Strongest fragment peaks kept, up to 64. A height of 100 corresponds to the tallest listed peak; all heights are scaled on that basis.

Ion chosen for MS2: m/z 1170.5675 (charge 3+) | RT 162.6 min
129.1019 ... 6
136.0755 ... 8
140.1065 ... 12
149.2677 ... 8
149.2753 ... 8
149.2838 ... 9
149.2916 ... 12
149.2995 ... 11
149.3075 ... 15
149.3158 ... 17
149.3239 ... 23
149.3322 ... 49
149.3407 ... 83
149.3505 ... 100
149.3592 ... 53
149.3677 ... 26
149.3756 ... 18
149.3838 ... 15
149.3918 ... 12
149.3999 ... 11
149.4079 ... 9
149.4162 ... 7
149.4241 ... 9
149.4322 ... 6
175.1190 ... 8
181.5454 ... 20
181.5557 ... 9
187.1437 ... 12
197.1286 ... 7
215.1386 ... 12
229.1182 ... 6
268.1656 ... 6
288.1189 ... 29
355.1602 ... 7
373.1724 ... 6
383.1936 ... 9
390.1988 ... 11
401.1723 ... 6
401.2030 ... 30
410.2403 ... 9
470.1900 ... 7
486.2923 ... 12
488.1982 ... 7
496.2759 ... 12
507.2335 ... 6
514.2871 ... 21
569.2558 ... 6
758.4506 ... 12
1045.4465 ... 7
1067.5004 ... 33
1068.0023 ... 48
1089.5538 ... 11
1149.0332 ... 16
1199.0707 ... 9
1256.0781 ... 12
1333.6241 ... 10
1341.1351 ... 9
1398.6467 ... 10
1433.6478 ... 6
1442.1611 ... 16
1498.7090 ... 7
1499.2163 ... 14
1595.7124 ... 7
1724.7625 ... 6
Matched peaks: 390.1988 [y(3) +NEK], 758.4506 [y(6) +RLV], 1089.5538 [y(9) +SED], 1333.6241 [y(11) +ED], 1595.7124 [y(13) +FD], 1724.7625 [y(14) +E], 1068.0023 [y(17)++ +PQK[Carbamidomethyl]], 1199.0707 [y(19)++ +VY], 1398.6467 [y(23)++], 1442.1611 [y(24)++ +S], 1498.7090 [y(25)++ +L], 215.1386 [b(2) +IT], 401.2030 [b(4) +AD], 514.2871 [b(5) +L], 129.1019 [y(1)-H2O], 373.1724 [y(3)-NH3], 1433.6478 [y(24)-NH3++], 197.1286 [b(2)-H2O], 268.1656 [b(3)-H2O], 383.1936 [b(4)-H2O], 496.2759 [b(5)-H2O], 187.1437 [a(2)], 486.2923 [a(5)], 288.1189 [internal TAD], 136.0755 [imm(Y)], 1499.2163 [y(25)++ isotope]
Sequence: ITADLLSNGIDVYPQK[Carbamidomethyl]EFDEDSEDRLVNEK
ID confidence: 0.40
Close rivals: n/a
Neutral mass: 3508.681 Da

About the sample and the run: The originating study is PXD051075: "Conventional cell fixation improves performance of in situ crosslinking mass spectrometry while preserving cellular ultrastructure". Species in the dataset: Escherichia coli and Homo sapiens. Sample conditions: strain: A549; material: cells; treatment: 4% formaldehyde fixation; dose: 1 mM labeling reagent; time: 30 min labeling; medium: Ham's F-12K with 10% FBS. Proteins were digested with trypsin. The peptide ions were fragmented by HCD; the mass spectrometer was Orbitrap Eclipse.